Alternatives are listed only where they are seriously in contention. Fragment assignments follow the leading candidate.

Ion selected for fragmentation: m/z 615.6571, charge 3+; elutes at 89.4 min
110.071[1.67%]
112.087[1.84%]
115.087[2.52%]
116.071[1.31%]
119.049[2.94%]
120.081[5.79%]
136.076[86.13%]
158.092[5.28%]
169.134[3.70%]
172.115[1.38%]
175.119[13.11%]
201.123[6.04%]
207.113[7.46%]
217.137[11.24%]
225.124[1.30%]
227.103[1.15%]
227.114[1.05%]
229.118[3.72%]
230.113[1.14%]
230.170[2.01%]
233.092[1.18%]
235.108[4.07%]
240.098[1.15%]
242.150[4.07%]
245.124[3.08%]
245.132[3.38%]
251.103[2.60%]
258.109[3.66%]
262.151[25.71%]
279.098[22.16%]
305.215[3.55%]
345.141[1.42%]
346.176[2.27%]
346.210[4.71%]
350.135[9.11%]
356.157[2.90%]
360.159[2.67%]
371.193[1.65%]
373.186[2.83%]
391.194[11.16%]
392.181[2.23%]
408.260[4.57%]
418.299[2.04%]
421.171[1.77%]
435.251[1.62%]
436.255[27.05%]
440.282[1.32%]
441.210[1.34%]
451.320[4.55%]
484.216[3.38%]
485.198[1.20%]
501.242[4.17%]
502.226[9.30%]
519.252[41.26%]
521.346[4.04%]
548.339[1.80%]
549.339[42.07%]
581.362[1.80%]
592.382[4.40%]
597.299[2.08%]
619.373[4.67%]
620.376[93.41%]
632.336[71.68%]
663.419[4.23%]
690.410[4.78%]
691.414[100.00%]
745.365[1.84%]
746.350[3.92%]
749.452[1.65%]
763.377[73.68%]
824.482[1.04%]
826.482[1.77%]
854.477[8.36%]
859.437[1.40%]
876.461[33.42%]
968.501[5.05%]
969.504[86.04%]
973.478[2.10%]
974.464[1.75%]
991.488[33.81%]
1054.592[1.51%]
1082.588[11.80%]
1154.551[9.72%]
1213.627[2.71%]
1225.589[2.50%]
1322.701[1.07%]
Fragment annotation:
m/z 112.087: imm(R-NH3)
m/z 136.076: imm(Y)
m/z 158.092: y1-NH3+
m/z 175.119: y1+
m/z 201.123: internal DL-CO
m/z 207.113: internal AY-CO
m/z 217.137: internal LM-CO
m/z 229.118: internal DL
m/z 230.113: internal QE-CO
m/z 235.108: internal AY
m/z 240.098: internal QE-H2O
m/z 242.150: internal IQ
m/z 245.124: y2-NH3+
m/z 245.132: internal LM
m/z 251.103: internal YD-CO
m/z 258.109: internal QE
m/z 262.151: y2+
m/z 279.098: internal YD
m/z 305.215: intact tag
m/z 345.141: internal QES
m/z 350.135: internal AYD
m/z 360.159: internal DLM
m/z 371.193: internal IQE
m/z 373.186: y3-H2O+
m/z 391.194: y3+
m/z 392.181: internal YDL
m/z 408.260: a1+
m/z 421.171: internal AAYD
m/z 436.255: b1+
m/z 501.242: y4-H2O+
m/z 502.226: y4-NH3+
m/z 519.252: y4+
m/z 521.346: a2+
m/z 549.339: b2+
m/z 592.382: a3+
m/z 620.376: b3+
m/z 632.336: y5+
m/z 663.419: a4+
m/z 691.414: b4+
m/z 745.365: y6-H2O+
m/z 746.350: y6-NH3+
m/z 763.377: y6+
m/z 826.482: a5+
m/z 854.477: b5+
m/z 859.437: y7-NH3+
m/z 876.461: y7+
m/z 969.504: b6+
m/z 973.478: y8-H2O+
m/z 974.464: y8-NH3+
m/z 991.488: y8+
m/z 1054.592: a7+
m/z 1082.588: b7+
m/z 1154.551: y9+
m/z 1213.627: b8+
m/z 1225.589: y10+
Call: [TMTpro]-MLAAYDLMIQESR, probability 0.99
Elemental formula: C74[13C]7H134N18[15N]2O24S2; Precursor error: -0.1 ppm; Matched intensity: 92%; Bond coverage: 12 of 12

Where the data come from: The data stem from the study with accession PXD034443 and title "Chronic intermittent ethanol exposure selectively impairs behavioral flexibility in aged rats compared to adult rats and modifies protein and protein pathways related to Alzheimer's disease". Source species: Rattus norvegicus. Conditions of this sample: material: hippocampus; time: aged (70 weeks old at start); tmt mix: ethanol gavage and water gavage rats; fraction: 8. Protein cleavage by trypsin. The spectra were recorded on Q Exactive HF.